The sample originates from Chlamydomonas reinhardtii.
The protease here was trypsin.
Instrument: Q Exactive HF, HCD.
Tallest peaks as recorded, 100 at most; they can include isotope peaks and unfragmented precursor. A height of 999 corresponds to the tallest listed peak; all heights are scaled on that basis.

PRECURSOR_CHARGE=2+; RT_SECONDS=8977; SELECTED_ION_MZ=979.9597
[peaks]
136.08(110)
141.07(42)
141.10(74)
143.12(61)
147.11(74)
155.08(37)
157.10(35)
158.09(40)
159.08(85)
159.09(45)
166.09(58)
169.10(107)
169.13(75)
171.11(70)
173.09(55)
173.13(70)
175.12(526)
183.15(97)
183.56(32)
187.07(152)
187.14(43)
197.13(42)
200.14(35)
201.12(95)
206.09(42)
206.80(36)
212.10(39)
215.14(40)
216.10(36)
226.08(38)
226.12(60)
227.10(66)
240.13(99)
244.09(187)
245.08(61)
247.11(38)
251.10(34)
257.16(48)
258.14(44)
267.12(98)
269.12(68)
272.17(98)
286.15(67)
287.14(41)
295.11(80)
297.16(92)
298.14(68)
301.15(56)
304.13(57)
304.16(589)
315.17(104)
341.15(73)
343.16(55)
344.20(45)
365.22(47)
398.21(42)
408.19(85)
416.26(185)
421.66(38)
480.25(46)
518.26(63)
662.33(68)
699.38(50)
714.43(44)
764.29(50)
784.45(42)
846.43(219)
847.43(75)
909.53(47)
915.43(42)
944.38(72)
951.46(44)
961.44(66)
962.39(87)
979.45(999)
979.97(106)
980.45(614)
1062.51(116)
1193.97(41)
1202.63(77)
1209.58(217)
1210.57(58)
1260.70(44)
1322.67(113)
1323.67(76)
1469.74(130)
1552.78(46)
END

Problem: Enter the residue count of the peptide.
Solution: 17 amino acid residues.

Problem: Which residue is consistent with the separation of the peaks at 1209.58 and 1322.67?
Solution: With a residue mass of 113.08, leucine or isoleucine (L/I) matches the gap of 113.09.

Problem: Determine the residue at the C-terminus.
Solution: Arginine, written R.

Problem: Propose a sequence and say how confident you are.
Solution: GEGVM[+15.9949]FLFTDSQIVDER
Confidence: high
Could also be: none close

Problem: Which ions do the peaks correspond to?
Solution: 157.10 is GV internal, 158.09 is y1-NH3, 159.08 is a2, 175.12 is y1, 187.07 is b2, 216.10 is a3, 226.08 is b3-H2O, 244.09 is b3, 245.08 is DE internal, 247.11 is VM[+15.9949] internal, 267.12 is M[+15.9949]F-CO internal, 286.15 is y2-H2O, 287.14 is y2-NH3, 295.11 is M[+15.9949]F internal, 304.13 is GVM[+15.9949] internal, 304.16 is y2, 315.17 is a4, 343.16 is b4, 518.26 is y4, 846.43 is y7, 847.43 is y7 isotope, 951.46 is y16 2+, 961.44 is y8, 979.97 is prec 2+, 1062.51 is y9, 1209.58 is y10, 1210.57 is y10 isotope, 1322.67 is y11, 1323.67 is y11 isotope, 1469.74 is y12

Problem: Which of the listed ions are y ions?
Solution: y1, y2, y4, y7, y8, y9, y10, y11, y12 and y16.

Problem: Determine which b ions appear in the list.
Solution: b2, b3 and b4.

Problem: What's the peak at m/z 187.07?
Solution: The ion at m/z 187.07 is b2, corresponding to the first 2 residues (GE), charge 1+.